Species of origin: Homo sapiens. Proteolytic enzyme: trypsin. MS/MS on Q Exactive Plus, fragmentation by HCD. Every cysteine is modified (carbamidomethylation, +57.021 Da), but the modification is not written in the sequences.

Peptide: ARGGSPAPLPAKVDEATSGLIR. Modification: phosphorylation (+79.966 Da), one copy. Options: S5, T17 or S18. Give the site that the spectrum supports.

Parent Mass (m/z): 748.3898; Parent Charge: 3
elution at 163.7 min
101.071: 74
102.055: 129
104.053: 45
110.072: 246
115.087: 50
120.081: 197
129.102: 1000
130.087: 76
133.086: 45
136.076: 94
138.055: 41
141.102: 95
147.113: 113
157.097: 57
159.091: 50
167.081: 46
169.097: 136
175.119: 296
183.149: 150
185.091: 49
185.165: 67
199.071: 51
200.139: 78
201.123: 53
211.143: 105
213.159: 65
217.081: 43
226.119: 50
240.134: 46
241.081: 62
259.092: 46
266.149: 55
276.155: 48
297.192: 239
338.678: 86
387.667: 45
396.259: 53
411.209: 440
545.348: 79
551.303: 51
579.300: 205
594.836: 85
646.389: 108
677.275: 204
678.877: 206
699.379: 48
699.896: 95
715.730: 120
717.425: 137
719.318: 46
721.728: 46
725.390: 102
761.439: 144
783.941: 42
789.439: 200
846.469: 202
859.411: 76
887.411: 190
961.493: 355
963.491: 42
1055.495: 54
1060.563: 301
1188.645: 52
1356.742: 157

S5 is the modified position, so the peptide reads ARGGS[Phospho]PAPLPAKVDEATSGLIR. Supporting ion data: y13 2+ at 678.877, y9 at 961.493 and y10 at 1060.563. Fit: S5, not T17. Take y13 2+ at 678.877, y9 at 961.493 and y10 at 1060.563: this evidence fits S5 and not S18.

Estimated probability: 99%
Fragment assignments: 102.06 (Imm-E), 141.10 (internal PA-CO), 169.10 (internal PA), 175.12 (y1), 183.15 (internal PL-CO), 200.14 (internal AK), 211.14 (internal PL), 266.15 (internal PAP), 297.19 (internal PAK), 338.68 (b8-H3PO4 2+), 387.67 (b8 2+), 396.26 (internal PAKV), 411.21 (b5-H3PO4), 579.30 (b7-H3PO4), 594.84 (y11 2+), 646.39 (y6), 677.28 (b7), 678.88 (y13 2+), 715.73 (p-H3PO4 3+), 717.43 (y7), 783.94 (y15 2+), 789.44 (b9-H3PO4), 846.47 (y8), 887.41 (b9), 961.49 (y9), 1055.50 (b11), 1060.56 (y10), 1188.65 (y11), 1356.74 (y13)